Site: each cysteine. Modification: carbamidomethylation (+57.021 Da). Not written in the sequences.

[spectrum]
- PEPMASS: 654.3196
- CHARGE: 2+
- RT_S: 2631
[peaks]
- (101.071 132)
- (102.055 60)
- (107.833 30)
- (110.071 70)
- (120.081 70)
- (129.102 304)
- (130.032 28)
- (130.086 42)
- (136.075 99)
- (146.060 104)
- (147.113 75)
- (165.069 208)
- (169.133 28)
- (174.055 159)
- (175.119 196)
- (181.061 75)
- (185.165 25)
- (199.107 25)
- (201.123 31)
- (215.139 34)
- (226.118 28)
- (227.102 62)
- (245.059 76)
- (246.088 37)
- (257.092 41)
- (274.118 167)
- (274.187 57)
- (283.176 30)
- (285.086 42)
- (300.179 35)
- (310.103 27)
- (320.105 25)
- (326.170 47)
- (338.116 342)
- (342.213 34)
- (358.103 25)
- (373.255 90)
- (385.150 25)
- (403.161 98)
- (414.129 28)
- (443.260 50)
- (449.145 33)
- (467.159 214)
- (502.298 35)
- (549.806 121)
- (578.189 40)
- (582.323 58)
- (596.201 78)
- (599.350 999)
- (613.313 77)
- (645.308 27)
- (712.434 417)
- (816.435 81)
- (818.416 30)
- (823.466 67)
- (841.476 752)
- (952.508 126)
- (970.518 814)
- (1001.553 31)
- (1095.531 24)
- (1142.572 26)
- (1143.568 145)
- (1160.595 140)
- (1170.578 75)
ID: M[Oxidation]W[Trp->Kynurenin]EELPEVVR (fairly high, 90%)
Modified residues: oxidation on M1 and oxidation to kynurenine on W2
Elemental formula: C57H90N14O19S
Calculated monoisotopic mass: 1306.6227 Da
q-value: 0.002
Protein: D-beta-hydroxybutyrate dehydrogenase, mitochondrial (BDH1, Q02338)
Location: 260-269
Species: Homo sapiens
Precursor neutral mass: 1306.625 Da
Annotated peaks: 102.06 (immonium E); 175.12 (y1+); 199.11 (int(PE-CO)); 227.10 (int(PE)); 274.12 (b2-CH4SO+); 274.19 (y2+); 300.18 (y5++); 320.11 (b2-H2O+); 326.17 (int(PEV)); 338.12 (b2+); 373.26 (y3+); 403.16 (b3-CH4SO+); 449.15 (b3-H2O+); 467.16 (b3+); 502.30 (y4+); 578.19 (b4-H2O+); 582.32 (y5-NH3+); 596.20 (b4+); 599.35 (y5+); 645.31 (precursor-H2O++); 712.43 (y6+); 823.47 (y7-H2O+); 841.48 (y7+); 952.51 (y8-H2O+); 970.52 (y8+); 1142.57 (y9-H2O+); 1143.57 (y9-NH3+); 1160.60 (y9+)

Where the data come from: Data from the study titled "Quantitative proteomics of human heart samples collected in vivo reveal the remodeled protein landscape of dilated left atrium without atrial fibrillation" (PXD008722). Source species: Homo sapiens. Recorded for this sample: material: right atrium biopsy; clinical group: mitral valve regurgitation; fraction: 11. Peptides were produced with trypsin as the protease. Spectra from Q Exactive, fragmentation method HCD.